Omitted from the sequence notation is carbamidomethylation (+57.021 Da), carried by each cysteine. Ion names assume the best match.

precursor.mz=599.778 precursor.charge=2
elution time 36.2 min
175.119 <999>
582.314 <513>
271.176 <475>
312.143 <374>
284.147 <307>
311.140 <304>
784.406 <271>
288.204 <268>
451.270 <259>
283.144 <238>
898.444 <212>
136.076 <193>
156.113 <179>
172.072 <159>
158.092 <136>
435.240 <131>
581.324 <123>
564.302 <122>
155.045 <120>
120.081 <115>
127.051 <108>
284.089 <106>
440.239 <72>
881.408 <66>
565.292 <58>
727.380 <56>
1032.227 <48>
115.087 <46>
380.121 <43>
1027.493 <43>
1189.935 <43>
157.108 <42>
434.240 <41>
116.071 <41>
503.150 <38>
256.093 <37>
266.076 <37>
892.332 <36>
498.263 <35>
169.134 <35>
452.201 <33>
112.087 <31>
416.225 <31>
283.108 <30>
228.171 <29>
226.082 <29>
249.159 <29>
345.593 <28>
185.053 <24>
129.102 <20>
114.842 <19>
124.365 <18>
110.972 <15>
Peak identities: y1 (175.119) | y2-17 (271.176) | int. FY (311.140) | y6 (784.406) | y2 (288.204) | y3 (451.270) | int. FY-28 (283.144) | y7 (898.444) | immonium Y (136.076) | b2 (172.072) | y1-17 (158.092) | b2-17 (155.045) | immonium F (120.081) | b3-17 (284.089) | y7-17 (881.408) | y5 (727.380) | y8 (1027.493) | y1-18 (157.108) | y3-17 (434.240) | immonium R-17 (112.087) | b3-18 (283.108)
Likeliest peptide: GNENGEFYLR (prob. 0.99)
PTMs: none; Elemental formula: C52H75N15O18; Share of listed intensity explained: 61%; Taxon: Homo sapiens; Measured neutral mass: 1197.541 Da; Order not fixed by the main ion series: G1-N2, E6-F7

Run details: The sample was taken from Homo sapiens. The experiment used HCD for fragmentation.